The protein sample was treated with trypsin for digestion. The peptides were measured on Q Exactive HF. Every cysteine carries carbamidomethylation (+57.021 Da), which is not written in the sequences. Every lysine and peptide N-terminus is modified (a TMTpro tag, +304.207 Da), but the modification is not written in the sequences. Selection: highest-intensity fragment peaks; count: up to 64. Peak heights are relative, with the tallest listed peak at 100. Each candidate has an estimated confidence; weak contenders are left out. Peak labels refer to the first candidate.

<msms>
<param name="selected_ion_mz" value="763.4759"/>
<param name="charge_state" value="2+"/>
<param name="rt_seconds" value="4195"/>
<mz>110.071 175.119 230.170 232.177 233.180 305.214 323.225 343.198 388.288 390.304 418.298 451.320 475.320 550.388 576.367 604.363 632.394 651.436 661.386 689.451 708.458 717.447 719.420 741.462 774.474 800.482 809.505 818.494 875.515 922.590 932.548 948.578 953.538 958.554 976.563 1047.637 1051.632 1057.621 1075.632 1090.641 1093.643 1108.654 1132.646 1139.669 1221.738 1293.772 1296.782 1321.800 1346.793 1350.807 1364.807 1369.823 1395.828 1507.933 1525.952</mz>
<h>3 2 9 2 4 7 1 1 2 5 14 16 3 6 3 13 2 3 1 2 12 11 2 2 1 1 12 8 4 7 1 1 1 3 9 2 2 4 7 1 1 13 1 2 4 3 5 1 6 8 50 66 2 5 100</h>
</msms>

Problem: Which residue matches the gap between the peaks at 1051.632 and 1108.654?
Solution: The match is glycine (G): gap 57.022, residue mass 57.021.

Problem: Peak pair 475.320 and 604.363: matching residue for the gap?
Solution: Here the gap is 129.043, a match for glutamate (E) with its residue mass of 129.043.

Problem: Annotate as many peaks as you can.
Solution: 451.320 = y1 +K, 550.388 = y2 +V, 651.436 = y3 +T, 708.458 = y4 +G, 809.505 = y5 +T, 922.590 = y6 +L, 1051.632 = y7 +E, 1108.654 = y8 +G, 418.298 = b1 +L, 475.320 = b2 +G, 604.363 = b3 +E, 717.447 = b4 +L, 818.494 = b5 +T, 875.515 = b6 +G, 976.563 = b7 +T, 1075.632 = b8 +V, 1090.641 = y8-H2O, 800.482 = b5-H2O, 958.554 = b7-H2O, 1057.621 = b8-H2O, 390.304 = a1, 576.367 = a3, 689.451 = a4, 1047.637 = a8, 1525.952 = prec, 305.214 = whole tag

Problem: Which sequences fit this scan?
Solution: {"LGELTGTVK": 0.99}

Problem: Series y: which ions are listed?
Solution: y1, y2, y3, y4, y5, y6, y7 and y8.

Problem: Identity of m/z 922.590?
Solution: The m/z 922.590 peak is y6, meaning the last 6 residues (LTGTVK), charge 1+.

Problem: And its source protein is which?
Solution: Mitochondrial import inner membrane translocase subunit TIM44 (Timm44, O35094), residues 123 to 131.

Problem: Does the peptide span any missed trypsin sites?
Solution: No missed sites.